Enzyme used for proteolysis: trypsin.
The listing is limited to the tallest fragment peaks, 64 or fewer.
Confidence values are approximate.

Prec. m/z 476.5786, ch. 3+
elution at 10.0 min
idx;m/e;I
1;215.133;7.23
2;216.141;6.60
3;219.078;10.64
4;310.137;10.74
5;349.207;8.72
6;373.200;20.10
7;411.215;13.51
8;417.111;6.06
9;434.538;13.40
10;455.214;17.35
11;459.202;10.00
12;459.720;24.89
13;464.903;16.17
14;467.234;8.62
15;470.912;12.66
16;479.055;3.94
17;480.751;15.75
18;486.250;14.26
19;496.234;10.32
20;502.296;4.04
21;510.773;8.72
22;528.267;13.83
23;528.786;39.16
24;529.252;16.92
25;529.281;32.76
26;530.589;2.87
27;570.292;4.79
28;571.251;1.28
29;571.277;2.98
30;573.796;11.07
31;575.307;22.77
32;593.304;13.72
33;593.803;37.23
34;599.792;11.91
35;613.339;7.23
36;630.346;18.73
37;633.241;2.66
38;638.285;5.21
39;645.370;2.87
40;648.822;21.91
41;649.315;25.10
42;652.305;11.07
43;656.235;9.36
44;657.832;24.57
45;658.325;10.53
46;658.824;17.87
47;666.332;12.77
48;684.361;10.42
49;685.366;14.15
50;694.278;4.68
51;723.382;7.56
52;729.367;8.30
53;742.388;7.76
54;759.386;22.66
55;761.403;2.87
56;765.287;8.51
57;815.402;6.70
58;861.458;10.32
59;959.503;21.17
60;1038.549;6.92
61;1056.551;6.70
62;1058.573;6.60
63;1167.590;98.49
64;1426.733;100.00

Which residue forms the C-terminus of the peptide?
Lysine, K.

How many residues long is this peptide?
The peptide is 12 residues long.

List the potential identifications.
* LEEPTVEEKPEK	99%

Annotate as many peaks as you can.
y5: 630.35
y6: 759.39
y8: 959.50
y9: 1056.55
y9 2+: 528.79
y10 2+: 593.30
y11 2+: 657.83
b9 2+: 528.27
y9-H2O: 1038.55
y10-H2O: 1167.59
y11-H2O 2+: 648.82
y11-NH3 2+: 649.32
precursor-NH3 3+: 470.91
int PTVEEK: 684.36